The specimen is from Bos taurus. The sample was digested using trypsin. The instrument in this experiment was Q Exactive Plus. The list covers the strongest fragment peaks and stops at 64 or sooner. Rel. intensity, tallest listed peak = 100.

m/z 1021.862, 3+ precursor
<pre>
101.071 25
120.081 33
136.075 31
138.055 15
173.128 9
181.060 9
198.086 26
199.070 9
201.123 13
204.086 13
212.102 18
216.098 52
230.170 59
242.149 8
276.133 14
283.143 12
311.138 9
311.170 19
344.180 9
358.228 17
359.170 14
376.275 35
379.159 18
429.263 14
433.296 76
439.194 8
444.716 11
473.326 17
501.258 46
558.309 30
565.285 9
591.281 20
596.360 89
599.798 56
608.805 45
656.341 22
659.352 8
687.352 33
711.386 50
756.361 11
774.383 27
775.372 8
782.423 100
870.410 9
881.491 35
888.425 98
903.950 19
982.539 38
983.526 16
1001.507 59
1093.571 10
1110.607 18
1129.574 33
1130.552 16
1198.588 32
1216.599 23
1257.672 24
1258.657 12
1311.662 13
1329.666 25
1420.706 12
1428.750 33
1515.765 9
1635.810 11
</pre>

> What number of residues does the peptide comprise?
The peptide has 23 residues.

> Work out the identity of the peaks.
y1 +K(tmt) (376.275), y2 +G (433.296), y3 +Y (596.360), y4 +D (711.386), y5 +A (782.423), y6 +V (881.491), y7 +T (982.539), y8 +Q (1110.607), y9 +F (1257.672), y12 +SQY (1635.810), b1 +(tmt)-Q (358.228), b2 +A (429.263), b3 +E (558.309), b4 +E (687.352), b5 +S (774.383), b6 +N (888.425), b7 +L (1001.507), b8 +Q (1129.574), b9 +S (1216.599), b11 +LV (1428.750), y8-NH3 (1093.571), b6-H2O (870.410), b9-H2O (1198.588), b10-H2O (1311.662), a4 (659.352), internal SL-CO (173.128), internal QS-H2O (198.086), internal SL (201.123), internal QS (216.098), internal LQ (242.149), internal FQ (276.133), internal YF-CO (283.143), internal YF (311.138), internal SQY (379.159), internal QYF (439.194), imm Q (101.071), imm F (120.081), imm Y (136.075), cleaved tag (230.170)

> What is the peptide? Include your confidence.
{"(tmt)-QAEESNLQSLVSQYFQTVADYGK(tmt)": 0.99}